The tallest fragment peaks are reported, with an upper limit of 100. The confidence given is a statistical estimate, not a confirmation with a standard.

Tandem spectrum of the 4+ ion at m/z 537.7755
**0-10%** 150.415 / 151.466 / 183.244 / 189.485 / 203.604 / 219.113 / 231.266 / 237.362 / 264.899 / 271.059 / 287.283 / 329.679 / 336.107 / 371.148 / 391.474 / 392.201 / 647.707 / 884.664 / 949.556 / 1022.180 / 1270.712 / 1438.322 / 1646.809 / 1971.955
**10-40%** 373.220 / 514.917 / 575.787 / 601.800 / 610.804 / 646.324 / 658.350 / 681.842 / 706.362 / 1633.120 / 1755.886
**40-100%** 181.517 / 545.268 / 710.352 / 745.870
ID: RVTPEEAAAHSAAAGALGDTPR (prob. 0.90)
PTMs: none; Calculated mass: 2147.0719 Da; Error: +0.4 ppm; Backbone bonds with an ion: 8 of 21; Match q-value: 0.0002; Protein: Thioredoxin domain-containing protein (CHLRE_02g094100v5, A8I9L1); Protein positions: 17-38; Species: Chlamydomonas reinhardtii; Measured neutral mass: 2147.073 Da; Residues whose order the peaks leave open: R1-A7, A8-A12, G18-D19, T20-R22
Fragment annotation: 329.679 -> y6²⁺, 373.220 -> y3, 392.201 -> b7²⁺, 545.268 -> y5, 601.800 -> b12-H2O²⁺, 610.804 -> b12²⁺, 646.324 -> b13²⁺, 658.350 -> y6, 681.842 -> b14²⁺, 710.352 -> b15²⁺, 745.870 -> b16²⁺

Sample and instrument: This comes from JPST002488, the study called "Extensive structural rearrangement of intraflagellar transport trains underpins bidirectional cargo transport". The sample was prepared from Chlamydomonas reinhardtii. Conditions of this sample: strain: CC-4422 (dhc1b-3, mt+); genotype: dhc1b-3 temperature-sensitive dynein-2 heavy chain mutant; material: cilia; treatment: 34 °C for 10 hours, in situ DSSO cross-linking; medium: Tris-acetate-phosphate (TAP); extract: DSSO cross-linked peptides, size exclusion chromatography fraction; fraction: SEC C4. Protein cleavage by trypsin. Tandem mass spectra were obtained on Orbitrap Eclipse.